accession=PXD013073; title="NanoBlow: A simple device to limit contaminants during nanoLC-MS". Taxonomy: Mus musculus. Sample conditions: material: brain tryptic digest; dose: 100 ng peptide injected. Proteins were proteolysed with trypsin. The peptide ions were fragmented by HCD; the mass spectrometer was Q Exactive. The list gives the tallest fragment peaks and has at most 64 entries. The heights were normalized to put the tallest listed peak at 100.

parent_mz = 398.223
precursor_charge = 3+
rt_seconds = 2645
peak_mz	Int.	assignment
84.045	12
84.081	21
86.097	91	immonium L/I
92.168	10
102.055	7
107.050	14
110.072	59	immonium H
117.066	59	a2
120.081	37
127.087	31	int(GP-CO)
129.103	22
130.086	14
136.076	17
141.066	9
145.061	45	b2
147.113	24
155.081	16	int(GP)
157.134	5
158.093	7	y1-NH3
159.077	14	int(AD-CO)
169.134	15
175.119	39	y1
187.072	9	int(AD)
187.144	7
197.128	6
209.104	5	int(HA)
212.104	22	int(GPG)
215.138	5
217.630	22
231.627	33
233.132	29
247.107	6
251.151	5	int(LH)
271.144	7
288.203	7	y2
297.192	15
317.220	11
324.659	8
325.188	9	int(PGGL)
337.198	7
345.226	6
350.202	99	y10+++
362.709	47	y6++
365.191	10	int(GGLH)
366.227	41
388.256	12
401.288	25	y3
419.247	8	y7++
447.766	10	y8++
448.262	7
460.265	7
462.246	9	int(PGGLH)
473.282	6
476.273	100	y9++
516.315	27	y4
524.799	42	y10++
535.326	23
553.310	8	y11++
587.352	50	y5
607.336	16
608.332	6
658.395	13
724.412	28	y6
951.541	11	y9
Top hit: SGPGGLHADLLR (high)
Chemical formula: C51H85N17O16
Monoisotopic mass: 1191.6360 Da
Cleavages seen: 11 of 11
Protein: Succinate-semialdehyde dehydrogenase, mitochondrial (Aldh5a1, Q8BWF0)
Position in protein: 37-48
Taxon: Mus musculus
Cleavage: one end was not made by the enzyme
Order not fixed by the main ion series: none